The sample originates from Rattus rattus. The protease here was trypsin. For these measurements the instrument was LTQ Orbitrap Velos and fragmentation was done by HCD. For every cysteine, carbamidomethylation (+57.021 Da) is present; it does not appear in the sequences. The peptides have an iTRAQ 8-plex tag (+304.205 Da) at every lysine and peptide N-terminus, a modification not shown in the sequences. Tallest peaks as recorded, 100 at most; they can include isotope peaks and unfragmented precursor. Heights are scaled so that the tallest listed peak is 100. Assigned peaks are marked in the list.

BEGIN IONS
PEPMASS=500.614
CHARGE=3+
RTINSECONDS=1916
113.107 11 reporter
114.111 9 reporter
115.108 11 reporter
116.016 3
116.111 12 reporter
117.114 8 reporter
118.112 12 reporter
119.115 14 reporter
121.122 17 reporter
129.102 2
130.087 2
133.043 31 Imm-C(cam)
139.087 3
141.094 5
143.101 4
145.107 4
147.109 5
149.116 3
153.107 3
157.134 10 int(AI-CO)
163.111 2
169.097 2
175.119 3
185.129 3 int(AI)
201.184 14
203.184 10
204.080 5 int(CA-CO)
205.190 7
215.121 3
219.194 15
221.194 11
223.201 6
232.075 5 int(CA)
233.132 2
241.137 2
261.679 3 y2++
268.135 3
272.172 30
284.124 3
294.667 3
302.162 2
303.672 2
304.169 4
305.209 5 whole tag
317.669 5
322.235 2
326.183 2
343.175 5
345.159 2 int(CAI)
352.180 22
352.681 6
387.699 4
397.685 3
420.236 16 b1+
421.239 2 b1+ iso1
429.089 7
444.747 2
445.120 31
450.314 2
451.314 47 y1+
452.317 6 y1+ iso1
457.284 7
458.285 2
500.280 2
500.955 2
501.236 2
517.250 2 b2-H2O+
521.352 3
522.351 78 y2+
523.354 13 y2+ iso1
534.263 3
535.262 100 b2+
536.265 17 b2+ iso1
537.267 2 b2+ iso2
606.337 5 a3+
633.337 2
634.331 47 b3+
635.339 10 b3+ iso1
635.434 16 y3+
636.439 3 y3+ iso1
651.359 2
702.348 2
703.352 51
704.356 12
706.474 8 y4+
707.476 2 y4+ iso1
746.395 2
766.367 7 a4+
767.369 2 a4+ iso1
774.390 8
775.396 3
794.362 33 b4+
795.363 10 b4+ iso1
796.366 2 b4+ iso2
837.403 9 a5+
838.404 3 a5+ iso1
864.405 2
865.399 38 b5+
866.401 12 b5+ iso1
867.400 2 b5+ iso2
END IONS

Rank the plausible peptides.
DDVCAIAK
Match confidence: high
Next best: none found

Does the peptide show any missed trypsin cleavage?
No site was missed.